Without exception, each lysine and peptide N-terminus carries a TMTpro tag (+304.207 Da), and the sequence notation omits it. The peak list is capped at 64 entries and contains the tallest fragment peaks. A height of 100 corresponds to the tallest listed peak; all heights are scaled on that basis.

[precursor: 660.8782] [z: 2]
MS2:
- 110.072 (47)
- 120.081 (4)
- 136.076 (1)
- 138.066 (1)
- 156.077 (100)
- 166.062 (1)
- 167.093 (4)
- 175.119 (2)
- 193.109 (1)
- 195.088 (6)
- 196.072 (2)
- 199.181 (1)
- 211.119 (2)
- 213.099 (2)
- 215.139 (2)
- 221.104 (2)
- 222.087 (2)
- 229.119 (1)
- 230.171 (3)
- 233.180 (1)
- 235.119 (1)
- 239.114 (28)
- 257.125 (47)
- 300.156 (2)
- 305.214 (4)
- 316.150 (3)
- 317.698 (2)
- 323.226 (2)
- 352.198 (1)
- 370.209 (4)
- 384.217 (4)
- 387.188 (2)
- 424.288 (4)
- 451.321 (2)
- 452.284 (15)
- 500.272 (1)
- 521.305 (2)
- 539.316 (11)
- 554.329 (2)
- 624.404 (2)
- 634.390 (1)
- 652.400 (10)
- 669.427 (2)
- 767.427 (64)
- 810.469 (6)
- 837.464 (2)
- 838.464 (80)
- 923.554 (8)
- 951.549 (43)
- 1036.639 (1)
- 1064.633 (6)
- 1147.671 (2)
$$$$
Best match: FSLDALITH
Confidence: 99%
Elemental formula: C55[13C]7H98N12[15N]2O17
Calculated monoisotopic mass: 1319.7410 Da
Precursor error: +0.6 ppm
Matched intensity: 92%
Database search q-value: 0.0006
Measured neutral mass: 1319.742 Da
Order not fixed by the main ion series: none
Fragment assignments:
110.072 → imm(H)
120.081 → imm(F)
138.066 → y1-H2O
156.077 → y1
215.139 → int(IT)
229.119 → int(LD)
239.114 → y2-H2O
257.125 → y2
300.156 → int(LDA)
305.214 → cleaved tag
316.150 → int(SLD)
352.198 → y3-H2O
370.209 → y3
387.188 → int(SLDA)
424.288 → a1
452.284 → b1
521.305 → b2-H2O
539.316 → b2
554.329 → y5
624.404 → a3
634.390 → b3-H2O
652.400 → b3
767.427 → b4
810.469 → a5
838.464 → b5
923.554 → a6
951.549 → b6
1036.639 → a7
1064.633 → b7
1147.671 → b8-H2O

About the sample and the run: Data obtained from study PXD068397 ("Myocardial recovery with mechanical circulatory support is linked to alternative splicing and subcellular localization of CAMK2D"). The material is from Homo sapiens. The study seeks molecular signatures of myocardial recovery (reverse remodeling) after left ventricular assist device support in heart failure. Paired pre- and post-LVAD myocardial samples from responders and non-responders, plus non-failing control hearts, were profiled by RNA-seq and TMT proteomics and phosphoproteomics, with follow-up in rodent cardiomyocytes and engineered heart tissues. Protease: trypsin. The mass spectrometer used for acquisition was Q Exactive HF-X. Charge deconvolution was applied to those fragments whose charge was readable.